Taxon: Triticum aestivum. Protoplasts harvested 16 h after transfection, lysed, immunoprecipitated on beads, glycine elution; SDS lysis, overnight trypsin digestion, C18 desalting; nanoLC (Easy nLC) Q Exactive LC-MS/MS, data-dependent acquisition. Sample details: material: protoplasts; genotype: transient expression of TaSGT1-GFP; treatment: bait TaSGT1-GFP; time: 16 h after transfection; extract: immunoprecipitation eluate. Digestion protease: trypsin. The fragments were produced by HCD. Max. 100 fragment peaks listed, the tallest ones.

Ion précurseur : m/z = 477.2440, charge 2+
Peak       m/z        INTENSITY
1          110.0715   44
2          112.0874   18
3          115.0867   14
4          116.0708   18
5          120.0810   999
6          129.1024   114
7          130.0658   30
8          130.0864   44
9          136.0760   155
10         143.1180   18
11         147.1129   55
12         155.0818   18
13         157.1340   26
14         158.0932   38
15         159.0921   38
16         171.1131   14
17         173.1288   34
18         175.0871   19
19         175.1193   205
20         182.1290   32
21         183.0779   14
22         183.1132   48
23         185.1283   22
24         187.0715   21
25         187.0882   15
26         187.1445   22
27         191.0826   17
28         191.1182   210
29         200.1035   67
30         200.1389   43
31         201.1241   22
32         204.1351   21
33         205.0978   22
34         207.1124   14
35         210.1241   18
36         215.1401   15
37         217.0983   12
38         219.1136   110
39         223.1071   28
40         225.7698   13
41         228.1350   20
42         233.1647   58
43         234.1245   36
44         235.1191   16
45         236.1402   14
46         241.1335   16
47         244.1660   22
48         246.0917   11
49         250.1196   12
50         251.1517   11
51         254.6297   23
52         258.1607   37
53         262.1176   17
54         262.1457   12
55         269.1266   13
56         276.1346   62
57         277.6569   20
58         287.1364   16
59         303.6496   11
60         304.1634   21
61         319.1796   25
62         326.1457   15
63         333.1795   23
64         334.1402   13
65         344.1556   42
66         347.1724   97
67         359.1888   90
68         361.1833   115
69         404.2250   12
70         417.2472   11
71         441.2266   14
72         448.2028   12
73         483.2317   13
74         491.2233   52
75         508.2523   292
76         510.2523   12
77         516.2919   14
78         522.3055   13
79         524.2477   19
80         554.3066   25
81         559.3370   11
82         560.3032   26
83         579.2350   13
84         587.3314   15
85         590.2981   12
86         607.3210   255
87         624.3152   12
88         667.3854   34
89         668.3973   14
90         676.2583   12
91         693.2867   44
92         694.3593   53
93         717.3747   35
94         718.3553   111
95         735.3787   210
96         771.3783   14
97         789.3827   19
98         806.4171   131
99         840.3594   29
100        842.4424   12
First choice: FAQVFGER
Probability: 0.99
Also possible: none found
Formula: C44H64N12O12
Precursor mass error: -3.4 ppm
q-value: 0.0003
Order taken from the database: none
Peak identities:
175.1193: y1
304.1634: y2
361.1833: y3
508.2523: y4
254.6297: y4++
607.3210: y5
735.3787: y6
806.4171: y7
219.1136: b2
347.1724: b3
158.0932: y1-NH3
287.1364: y2-NH3
344.1556: y3-NH3
491.2233: y4-NH3
590.2981: y5-NH3
717.3747: y6-H2O
718.3553: y6-NH3
359.1888: y6-H2O++
789.3827: y7-NH3
191.1182: a2
319.1796: a3
187.0715: int(GE)
200.1035: int(AQ)
200.1389: int(QV-CO)
205.0978: int(FG)
228.1350: int(QV)
334.1402: int(FGE)
112.0874: imm R-NH3
120.0810: imm F